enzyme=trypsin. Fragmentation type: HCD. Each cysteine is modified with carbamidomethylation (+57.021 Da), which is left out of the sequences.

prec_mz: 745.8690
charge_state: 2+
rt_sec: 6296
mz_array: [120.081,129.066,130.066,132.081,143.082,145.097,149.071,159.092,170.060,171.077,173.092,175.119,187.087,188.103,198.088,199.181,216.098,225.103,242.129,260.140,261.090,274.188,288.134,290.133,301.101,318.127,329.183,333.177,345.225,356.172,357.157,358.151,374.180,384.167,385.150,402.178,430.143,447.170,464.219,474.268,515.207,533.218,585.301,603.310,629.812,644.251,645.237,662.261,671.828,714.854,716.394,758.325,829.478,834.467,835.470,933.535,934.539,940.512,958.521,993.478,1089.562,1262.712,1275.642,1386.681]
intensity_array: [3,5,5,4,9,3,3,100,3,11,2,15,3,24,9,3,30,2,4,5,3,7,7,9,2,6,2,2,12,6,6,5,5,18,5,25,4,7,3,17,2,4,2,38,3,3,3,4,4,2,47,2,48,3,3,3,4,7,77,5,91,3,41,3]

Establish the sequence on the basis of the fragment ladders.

With m/z 745.8690 and charge 2+, the precursor has a neutral mass of 1489.723 Da.

y series, C-terminal residue first, counted from water plus a proton (19.018):
y1 175.119: +156.101 = R
y2 274.188: +99.069 = V
y3 345.225: +71.037 = A
y4 474.268: +129.043 = E
y5 603.310: +129.042 = E
y6 716.394: +113.084 = L/I
y7 829.478: +113.084 = L/I
y8 958.521: +129.043 = E
y9 1089.562: +131.041 = M
y10 1275.642: +186.080 = W
What is left from the last y ion to MH+: 215.09 = maybe N + T, or Q + S; order not shown

The b series is read from the N-terminus and starts from a proton (1.007):
b2 216.098: +215.091 = maybe N + T, or Q + S; order not shown
b3 402.178: +186.080 = W
b4 533.218: +131.040 = M
b5 662.261: +129.043 = E

Together the steps give {215.091}WMELLEEAVR, with each open stretch written as its mass. L = Leu or Ile.

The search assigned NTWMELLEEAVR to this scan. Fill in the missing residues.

The gap of 215.091 is NT, calculated 215.091.
Whole peptide: calculated 1489.724 Da, measured 1489.723.

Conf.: 99%
Assigned peaks: y(1) = 175.119 | y(2) = 274.188 | y(3) = 345.225 | y(4) = 474.268 | y(5) = 603.310 | y(6) = 716.394 | y(7) = 829.478 | y(8) = 958.521 | y(9) = 1089.562 | y(10) = 1275.642 | b(2) = 216.098 | b(3) = 402.178 | b(4) = 533.218 | b(5) = 662.261 | y(5)-H2O = 585.301 | y(8)-H2O = 940.512 | y(10)-NH3++ = 629.812 | b(2)-H2O = 198.088 | b(3)-H2O = 384.167 | b(3)-NH3 = 385.150 | b(4)-H2O = 515.207 | b(5)-H2O = 644.251 | b(5)-NH3 = 645.237 | b(6)-NH3 = 758.325 | a(2) = 188.103 | a(3) = 374.180 | int TW-CO = 260.140 | int ME = 261.090 | int TW = 288.134 | int WM-CO = 290.133 | int WM = 318.127 | int WME = 447.170 | Imm-W = 159.092